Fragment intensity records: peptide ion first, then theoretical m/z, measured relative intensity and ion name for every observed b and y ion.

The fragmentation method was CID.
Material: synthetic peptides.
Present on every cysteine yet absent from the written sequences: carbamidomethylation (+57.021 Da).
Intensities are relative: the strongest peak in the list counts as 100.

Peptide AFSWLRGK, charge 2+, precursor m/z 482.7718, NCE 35
[
147.113	2% (y(1)),
204.134	2% (y(2)),
219.113	12% (b(2)),
306.145	5% (b(3)),
330.203	3% (y(5)^2+),
360.235	8% (y(3)),
373.719	51% (y(6)^2+),
409.719	4% (b(7)^2+),
447.253	22% (y(7)^2+),
473.319	100% (y(4)),
605.308	2% (b(5)),
659.399	20% (y(5)),
746.431	52% (y(6)),
761.409	5% (b(6)),
818.431	5% (b(7))
]

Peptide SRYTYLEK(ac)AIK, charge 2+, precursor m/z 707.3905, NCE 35
[
244.140	6% (b(2)),
260.197	12% (y(2)),
331.234	9% (y(3)),
372.237	2% (y(6)^2+),
407.204	2% (b(3)),
457.224	2% (b(7)^2+),
501.340	32% (y(4)),
504.292	3% (y(8)^2+),
508.251	10% (b(4)),
542.277	29% (b(8)^2+),
577.796	19% (b(9)^2+),
585.824	3% (y(9)^2+),
630.382	13% (y(5)),
634.338	3% (b(10)^2+),
663.874	7% (y(10)^2+),
671.315	14% (b(5)),
743.466	9% (y(6)),
784.399	24% (b(6)),
906.529	12% (y(7)),
913.441	52% (b(7)),
1007.577	14% (y(8)),
1083.547	36% (b(8)),
1154.584	100% (b(9)),
1170.641	19% (y(9)),
1267.668	79% (b(10))
]

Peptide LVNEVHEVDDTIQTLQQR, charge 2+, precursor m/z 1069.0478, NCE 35
[
303.178	2% (y(2)),
327.203	1% (b(3)),
431.236	20% (y(3)),
456.245	11% (b(4)),
544.320	16% (y(4)),
555.314	10% (b(5)),
609.310	5% (y(10)^2+),
645.368	35% (y(5)),
692.373	34% (b(6)),
723.365	2% (y(12)^2+),
773.426	57% (y(6)),
791.895	57% (y(13)^2+),
821.415	63% (b(7)),
841.429	15% (y(14)^2+),
886.510	23% (y(7)),
905.950	8% (y(15)^2+),
920.484	55% (b(8)),
962.972	46% (y(16)^2+),
987.558	80% (y(8)),
1012.506	2% (y(17)^2+),
1035.510	50% (b(9)),
1102.585	78% (y(9)),
1150.537	49% (b(10)),
1217.612	94% (y(10)),
1251.585	13% (b(11)),
1316.680	98% (y(11)),
1364.669	20% (b(12)),
1445.723	76% (y(12)),
1492.728	22% (b(13)),
1582.782	100% (y(13)),
1593.776	8% (b(14)),
1681.850	10% (y(14)),
1706.859	14% (b(15)),
1834.918	7% (b(16)),
1962.977	7% (b(17))
]